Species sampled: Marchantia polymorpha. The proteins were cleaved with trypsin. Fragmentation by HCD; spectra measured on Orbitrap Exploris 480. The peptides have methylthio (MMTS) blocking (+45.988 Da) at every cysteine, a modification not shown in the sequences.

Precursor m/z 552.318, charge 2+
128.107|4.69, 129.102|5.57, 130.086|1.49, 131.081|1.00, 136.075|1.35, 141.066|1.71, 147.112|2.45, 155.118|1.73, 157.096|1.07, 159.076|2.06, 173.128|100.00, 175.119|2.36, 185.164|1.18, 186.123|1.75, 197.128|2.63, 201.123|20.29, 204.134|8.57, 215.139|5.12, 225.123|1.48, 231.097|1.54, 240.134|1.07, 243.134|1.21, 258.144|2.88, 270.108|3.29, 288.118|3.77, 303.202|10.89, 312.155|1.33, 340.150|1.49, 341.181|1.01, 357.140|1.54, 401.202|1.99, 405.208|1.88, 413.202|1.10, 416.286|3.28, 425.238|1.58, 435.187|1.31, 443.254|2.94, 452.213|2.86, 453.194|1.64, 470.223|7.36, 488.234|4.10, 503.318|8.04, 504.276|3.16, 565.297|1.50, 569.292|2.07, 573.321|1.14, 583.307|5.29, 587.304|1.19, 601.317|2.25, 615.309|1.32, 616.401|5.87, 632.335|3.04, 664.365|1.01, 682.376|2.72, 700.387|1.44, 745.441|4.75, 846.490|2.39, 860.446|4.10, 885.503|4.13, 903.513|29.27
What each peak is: [(147.112, "y1"), (204.134, "y2"), (303.202, "y3"), (416.286, "y4"), (503.318, "y5"), (616.401, "y6"), (745.441, "y7"), (846.490, "y8"), (903.513, "y9"), (201.123, "b2"), (258.144, "b3"), (488.234, "b5"), (601.317, "b6"), (129.102, "y1-H2O"), (130.086, "y1-NH3"), (186.123, "y2-H2O"), (885.503, "y9-H2O"), (443.254, "y9-H2O^2"), (240.134, "b3-H2O"), (341.181, "b4-H2O"), (470.223, "b5-H2O"), (583.307, "b6-H2O"), (173.128, "a2"), (573.321, "a6"), (131.081, "GT-CO internal"), (141.066, "GT-H2O internal"), (157.096, "VG internal"), (159.076, "GT internal"), (215.139, "EI-CO internal"), (225.123, "EI-H2O internal"), (231.097, "TE internal"), (243.134, "EI internal"), (270.108, "GTE-H2O internal"), (288.118, "GTE internal"), (401.202, "GTEI internal")]
Matches:
1. TVGTEISIVGK, probability 99%
Chemical formula: C48H86N12O17 | Monoisotopic mass: 1102.6234 Da | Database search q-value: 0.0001 | Source protein: ATP-dependent RNA helicase (AXG93_4875s1170, A0A176WML7) | Organism: Marchantia polymorpha | Observed mass: 1102.621 Da | Stretches of unproven order: T1-V2